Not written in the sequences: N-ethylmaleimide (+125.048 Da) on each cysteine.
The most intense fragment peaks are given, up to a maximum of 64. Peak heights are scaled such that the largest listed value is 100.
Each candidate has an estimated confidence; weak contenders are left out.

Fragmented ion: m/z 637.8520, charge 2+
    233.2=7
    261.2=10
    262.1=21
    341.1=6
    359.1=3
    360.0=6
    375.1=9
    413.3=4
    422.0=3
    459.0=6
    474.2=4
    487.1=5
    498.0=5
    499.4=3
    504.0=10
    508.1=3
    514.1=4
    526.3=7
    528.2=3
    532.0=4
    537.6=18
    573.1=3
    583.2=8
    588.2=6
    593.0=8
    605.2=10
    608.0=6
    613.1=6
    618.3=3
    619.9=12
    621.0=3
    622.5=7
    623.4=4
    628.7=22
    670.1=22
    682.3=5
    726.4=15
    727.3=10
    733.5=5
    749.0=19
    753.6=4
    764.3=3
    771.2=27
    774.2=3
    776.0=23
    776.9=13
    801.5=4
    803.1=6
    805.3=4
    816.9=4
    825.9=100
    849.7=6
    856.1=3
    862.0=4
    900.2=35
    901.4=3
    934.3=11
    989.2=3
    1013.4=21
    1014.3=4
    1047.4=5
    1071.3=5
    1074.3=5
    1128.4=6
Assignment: FNIETPDVVIK
Probability: 99%
Mods: none; Formula: C59H95N13O18; Calculated monoisotopic mass: 1273.6918 Da; Bonds covered: 7 of 10; Residues whose order the peaks leave open: F1-N2, D7-V8, V9-I10
Labelled peaks: 262.1 [b2], 341.1 [y3-H2O], 359.1 [y3], 375.1 [b3], 487.1 [b4-NH3], 504.0 [b4], 573.1 [y5], 588.2 [b5-NH3], 605.2 [b5], 628.7 [p-H2O²⁺], 670.1 [y6], 771.2 [y7], 900.2 [y8], 1013.4 [y9], 1014.3 [y9 iso1], 1128.4 [b10]

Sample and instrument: The digest was prepared with trypsin. Instrument: Orbitrap Fusion Lumos (fragmentation by CID). Fragment m/z values are accurate only to about 0.5.